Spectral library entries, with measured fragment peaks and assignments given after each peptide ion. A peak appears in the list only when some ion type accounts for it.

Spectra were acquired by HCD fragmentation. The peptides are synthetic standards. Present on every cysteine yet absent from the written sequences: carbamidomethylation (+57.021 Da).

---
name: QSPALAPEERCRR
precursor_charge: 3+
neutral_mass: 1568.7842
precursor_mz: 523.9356
Mz: [175.119, 188.103, 198.087, 199.071, 216.098, 367.161, 388.700, 452.238, 480.246, 481.248, 501.749, 517.932, 518.262, 537.267, 593.809, 629.328, 668.851, 669.347, 677.854, 721.370]
rel_int: [1.51, 3.23, 3.46, 1.49, 6.14, 2.58, 1.35, 22.31, 1.07, 1.92, 5.34, 58.30, 100.00, 8.27, 4.82, 2.76, 1.24, 1.76, 37.65, 1.90]
ion: ["y1", "a2", "b2-H2O", "b2-NH3", "b2", "b4-NH3", "y5^2+", "y11^3+", "b5-NH3", "y12^3+", "y7^2+", "precursor-H2O^3+", "precursor-NH3^3+", "y8^2+", "y9^2+", "y10^2+", "y11-H2O^2+", "y11-NH3^2+", "y11^2+", "y12^2+"]
Certainty: 0.99

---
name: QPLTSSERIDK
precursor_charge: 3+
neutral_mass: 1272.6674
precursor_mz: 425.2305
Mz: [129.102, 130.087, 147.113, 187.144, 208.108, 209.092, 215.139, 374.203, 382.543, 417.719, 419.226, 423.223, 450.232, 459.237, 468.243, 524.785, 555.283, 564.291, 573.314, 747.400, 834.431]
rel_int: [10.31, 2.86, 4.43, 2.94, 1.88, 9.41, 2.71, 4.50, 2.95, 24.77, 100.00, 1.80, 1.48, 1.94, 34.81, 21.22, 14.00, 14.09, 1.96, 2.46, 4.20]
ion: ["y1-H2O", "y1-NH3", "y1", "int(LT-CO)", "b2-H2O", "b2-NH3", "int(LT)", "y6^2+", "y10^3+", "y7^2+", "precursor-H2O^3+", "b4-NH3", "b8^2+", "y8-H2O^2+", "y8^2+", "y9^2+", "b10-H2O^2+", "b10^2+", "y10^2+", "y6", "y7"]
Certainty: 0.99